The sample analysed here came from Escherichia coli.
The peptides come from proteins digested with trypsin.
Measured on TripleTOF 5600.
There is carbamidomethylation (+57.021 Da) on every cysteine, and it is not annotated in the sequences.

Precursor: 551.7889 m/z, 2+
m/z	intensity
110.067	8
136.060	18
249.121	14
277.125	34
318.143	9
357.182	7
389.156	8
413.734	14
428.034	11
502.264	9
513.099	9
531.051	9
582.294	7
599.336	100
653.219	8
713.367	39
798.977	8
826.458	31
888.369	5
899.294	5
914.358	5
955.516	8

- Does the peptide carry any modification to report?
  No modifications to list.

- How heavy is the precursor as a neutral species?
  1101.563 Da, found by subtracting 1.00728 from the m/z and multiplying the difference by 2.

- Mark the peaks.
  599.336 y5 | 713.367 y6 | 826.458 y7 | 249.121 a2 | 413.734 y7²⁺ | 502.264 y4 | 582.294 y5-NH3 | 357.182 y6²⁺

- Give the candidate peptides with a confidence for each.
  1. FEINPVNNR [99%]